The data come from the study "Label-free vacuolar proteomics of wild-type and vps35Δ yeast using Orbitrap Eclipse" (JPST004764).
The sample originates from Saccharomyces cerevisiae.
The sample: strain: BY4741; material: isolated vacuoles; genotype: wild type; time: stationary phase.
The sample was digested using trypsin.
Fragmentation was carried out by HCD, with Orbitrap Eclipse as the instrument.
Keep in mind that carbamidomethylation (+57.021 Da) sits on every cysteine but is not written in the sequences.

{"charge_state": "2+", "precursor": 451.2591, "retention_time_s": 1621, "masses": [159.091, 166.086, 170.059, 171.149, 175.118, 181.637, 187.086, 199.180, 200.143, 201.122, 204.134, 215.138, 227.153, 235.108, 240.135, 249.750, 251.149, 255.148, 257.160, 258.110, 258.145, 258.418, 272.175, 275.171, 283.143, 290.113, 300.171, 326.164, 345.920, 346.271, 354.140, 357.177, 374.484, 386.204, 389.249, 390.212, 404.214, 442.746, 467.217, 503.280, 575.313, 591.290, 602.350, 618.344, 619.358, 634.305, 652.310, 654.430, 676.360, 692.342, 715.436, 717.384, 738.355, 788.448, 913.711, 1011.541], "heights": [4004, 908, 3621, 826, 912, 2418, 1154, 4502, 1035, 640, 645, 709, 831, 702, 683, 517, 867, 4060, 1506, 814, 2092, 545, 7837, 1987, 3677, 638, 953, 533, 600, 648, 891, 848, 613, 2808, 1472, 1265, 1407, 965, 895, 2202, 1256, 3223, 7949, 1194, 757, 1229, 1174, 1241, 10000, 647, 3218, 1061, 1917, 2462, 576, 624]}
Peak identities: 159.091 [imm(W)] | 257.160 [y(2)-H2O] | 258.145 [y(2)-NH3] | 272.175 [a(2)] | 275.171 [y(2)] | 300.171 [b(2)] | 357.177 [VEQ internal] | 386.204 [y(3)-H2O] | 404.214 [y(3)] | 442.746 [precursor-NH3 2+] | 503.280 [y(4)] | 602.350 [y(5)] | 715.436 [y(6)]
Likeliest peptide: WIVVEQK (very high)
Formula: C43H68N10O11
Mass error: -3.6 ppm
Bond coverage: 5 of 6
Protein match: Probable ATP-dependent permease (ADP1, P25371)
Measured neutral mass: 900.504 Da